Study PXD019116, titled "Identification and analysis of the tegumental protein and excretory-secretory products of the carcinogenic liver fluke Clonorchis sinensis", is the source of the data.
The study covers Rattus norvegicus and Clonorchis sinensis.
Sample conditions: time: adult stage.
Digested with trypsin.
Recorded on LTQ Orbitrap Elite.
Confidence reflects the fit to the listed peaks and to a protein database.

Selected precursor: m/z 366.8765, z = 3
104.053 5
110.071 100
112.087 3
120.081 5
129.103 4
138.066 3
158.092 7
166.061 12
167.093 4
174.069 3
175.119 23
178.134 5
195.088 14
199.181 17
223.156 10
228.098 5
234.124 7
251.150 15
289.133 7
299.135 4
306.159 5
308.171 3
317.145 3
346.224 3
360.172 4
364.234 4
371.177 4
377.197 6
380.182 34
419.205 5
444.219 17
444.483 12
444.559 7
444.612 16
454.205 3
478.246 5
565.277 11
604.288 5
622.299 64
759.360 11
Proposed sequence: LLLHGSTAMR (confidence 0.99)
Mods: none
Chemical formula: C47H83N15O13S
Calculated monoisotopic mass: 1097.6015 Da
Stretches of unproven order: none
Annotated peaks:
- immonium H, 110.071
- y6, 622.299
- y7(2+), 380.182
- y1, 175.119
- a2, 199.181
- internal LH, 251.150
- internal HG, 195.088
- y5, 565.277
- y7, 759.360
- internal LH-CO, 223.156
- y2-NH3, 289.133
- y1-NH3, 158.092
- y3, 377.197
- y6-H2O, 604.288
- y4, 478.246
- immonium M, 104.053
- y2, 306.159
- y3-NH3, 360.172
- internal HG-CO, 167.093
- y7-H2O(2+), 371.177
- internal LLH, 364.234
- internal GSTA, 317.145
- immonium R-NH3, 112.087
- internal LHG, 308.171